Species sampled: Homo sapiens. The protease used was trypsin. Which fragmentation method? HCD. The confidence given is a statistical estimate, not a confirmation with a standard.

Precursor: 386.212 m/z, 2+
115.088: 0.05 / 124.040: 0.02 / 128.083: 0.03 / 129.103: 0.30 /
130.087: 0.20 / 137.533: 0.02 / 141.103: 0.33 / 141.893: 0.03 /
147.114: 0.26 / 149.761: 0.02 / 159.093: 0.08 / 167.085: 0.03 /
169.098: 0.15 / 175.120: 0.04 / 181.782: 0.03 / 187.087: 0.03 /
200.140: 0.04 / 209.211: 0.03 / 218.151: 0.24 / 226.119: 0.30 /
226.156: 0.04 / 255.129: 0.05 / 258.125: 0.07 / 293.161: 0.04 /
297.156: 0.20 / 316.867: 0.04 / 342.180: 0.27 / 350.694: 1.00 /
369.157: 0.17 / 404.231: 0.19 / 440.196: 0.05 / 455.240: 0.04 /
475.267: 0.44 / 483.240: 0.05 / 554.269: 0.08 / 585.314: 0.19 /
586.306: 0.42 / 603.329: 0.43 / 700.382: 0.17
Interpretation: APQAWAK
Confidence: 99%
Formula: C36H54N10O9 | Calculated monoisotopic mass: 770.4075 Da | From protein: CLOCK-interacting pacemaker (CIPC, Q9C0C6) | Protein positions: 368-374 | Organism: Homo sapiens | Order not shown by the fragments: none
Labelled peaks:
115.088: 0.05 = n/a / 124.040: 0.02 = n/a / 128.083: 0.03 = n/a / 129.103: 0.30 = y1-H2O /
130.087: 0.20 = y1-NH3 / 137.533: 0.02 = n/a / 141.103: 0.33 = a2 / 141.893: 0.03 = n/a /
147.114: 0.26 = y1 / 149.761: 0.02 = n/a / 159.093: 0.08 = imm(W) / 167.085: 0.03 = n/a /
169.098: 0.15 = b2 / 175.120: 0.04 = n/a / 181.782: 0.03 = n/a / 187.087: 0.03 = n/a /
200.140: 0.04 = y2-H2O / 209.211: 0.03 = n/a / 218.151: 0.24 = y2 / 226.119: 0.30 = int PQ /
226.156: 0.04 = n/a / 255.129: 0.05 = n/a / 258.125: 0.07 = int AW / 293.161: 0.04 = n/a /
297.156: 0.20 = b3 / 316.867: 0.04 = n/a / 342.180: 0.27 = y6-NH3(2+) / 350.694: 1.00 = y6(2+) /
369.157: 0.17 = n/a / 404.231: 0.19 = y3 / 440.196: 0.05 = n/a / 455.240: 0.04 = n/a /
475.267: 0.44 = y4 / 483.240: 0.05 = int PQAW / 554.269: 0.08 = b5 / 585.314: 0.19 = n/a /
586.306: 0.42 = y5-NH3 / 603.329: 0.43 = y5 / 700.382: 0.17 = y6